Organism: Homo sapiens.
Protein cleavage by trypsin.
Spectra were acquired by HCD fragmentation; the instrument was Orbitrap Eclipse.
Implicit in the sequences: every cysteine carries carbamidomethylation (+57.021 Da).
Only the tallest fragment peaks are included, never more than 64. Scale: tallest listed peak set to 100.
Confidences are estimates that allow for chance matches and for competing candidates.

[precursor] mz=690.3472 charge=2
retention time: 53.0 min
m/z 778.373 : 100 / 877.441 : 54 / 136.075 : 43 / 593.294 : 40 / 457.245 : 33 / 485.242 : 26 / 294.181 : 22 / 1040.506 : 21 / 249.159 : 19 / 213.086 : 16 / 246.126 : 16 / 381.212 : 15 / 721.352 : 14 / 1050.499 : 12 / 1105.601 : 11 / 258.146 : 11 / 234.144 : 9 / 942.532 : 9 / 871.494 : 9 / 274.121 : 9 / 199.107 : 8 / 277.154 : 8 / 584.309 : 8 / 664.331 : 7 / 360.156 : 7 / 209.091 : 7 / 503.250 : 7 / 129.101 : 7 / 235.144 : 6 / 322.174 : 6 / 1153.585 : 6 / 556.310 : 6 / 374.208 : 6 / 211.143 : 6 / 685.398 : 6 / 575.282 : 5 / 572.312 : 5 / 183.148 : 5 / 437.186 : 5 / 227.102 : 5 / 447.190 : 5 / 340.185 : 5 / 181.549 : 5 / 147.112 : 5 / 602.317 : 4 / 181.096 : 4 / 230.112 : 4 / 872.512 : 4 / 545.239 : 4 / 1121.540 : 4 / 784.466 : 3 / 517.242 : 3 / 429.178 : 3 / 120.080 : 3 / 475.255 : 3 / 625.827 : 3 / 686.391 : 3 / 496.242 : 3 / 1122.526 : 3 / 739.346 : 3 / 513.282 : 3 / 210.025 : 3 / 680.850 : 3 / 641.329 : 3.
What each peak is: y1 +K (147.112); y2 +S (234.144); y3 +F (381.212); y4 +D (496.242); y5 +P (593.294); y6 +A (664.331); y7 +G (721.352); y8 +G (778.373); y9 +V (877.441); y10 +Y (1040.506); y11 +L (1153.585); y12^2 +P (625.827); b2 +EP (227.102); b3 +L (340.185); b4 +Y (503.250); b5 +V (602.317); y1-H2O (129.101); y5-H2O (575.282); b2-H2O (209.091); b3-H2O (322.174); b4-H2O (485.242); b5-H2O (584.309); b6-H2O (641.329); a2 (199.107); a4 (475.255); int PL-CO (183.148); int PL (211.143); int PD (213.086); int LY-CO (249.159); int LY (277.154); int PDF (360.156); int PLY (374.208); int PDFS (447.190); immonium F (120.080); immonium Y (136.075)
Sequences that fit:
- EPLYVGGAPDFSK - confident
Modified residues: none; Molecular formula: C64H94N14O20; Precursor error: +2.1 ppm; Matched intensity: 70%; Bond coverage: 12 of 12; Species: Homo sapiens